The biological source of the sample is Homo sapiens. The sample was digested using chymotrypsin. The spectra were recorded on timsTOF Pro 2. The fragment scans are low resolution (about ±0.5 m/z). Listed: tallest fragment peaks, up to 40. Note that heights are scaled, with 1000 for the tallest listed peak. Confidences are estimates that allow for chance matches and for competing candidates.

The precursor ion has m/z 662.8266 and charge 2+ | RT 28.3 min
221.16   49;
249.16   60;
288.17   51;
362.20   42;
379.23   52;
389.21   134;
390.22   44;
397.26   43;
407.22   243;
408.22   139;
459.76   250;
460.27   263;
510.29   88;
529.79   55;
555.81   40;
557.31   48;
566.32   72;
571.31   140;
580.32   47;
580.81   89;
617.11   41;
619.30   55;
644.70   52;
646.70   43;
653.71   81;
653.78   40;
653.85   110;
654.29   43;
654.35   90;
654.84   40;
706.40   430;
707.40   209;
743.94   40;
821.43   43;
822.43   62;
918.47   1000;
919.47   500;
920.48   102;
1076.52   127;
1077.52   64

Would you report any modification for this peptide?
None to report.

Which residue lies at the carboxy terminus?
It is phenylalanine (F).

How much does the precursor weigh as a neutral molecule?
Evaluating 2 × (m/z − 1.00728) gives 1323.639 Da.

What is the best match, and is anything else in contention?
FTGTPDPSRSIF (prob. 99%)

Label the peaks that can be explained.
y8: 918.47
y8 iso1: 919.47
y6: 706.40
y8++: 459.76
b4: 407.22
y6 iso1: 707.40
b11-H2O++: 571.31
b4-H2O: 389.21
y10: 1076.52
parent-H2O++: 653.85
y9++: 510.29
y10 iso1: 1077.52
b2: 249.16
y10-H2O++: 529.79
b6: 619.30
a4: 379.23
b3-H2O: 288.17
a2: 221.16
y7: 821.43

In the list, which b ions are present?
b2, b4 and b6.

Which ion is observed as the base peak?
The peak at m/z 918.47 is the ion y8, which here means the last 8 residues (PDPSRSIF), charge 1+.

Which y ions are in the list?
y6, y7, y8, y9 and y10.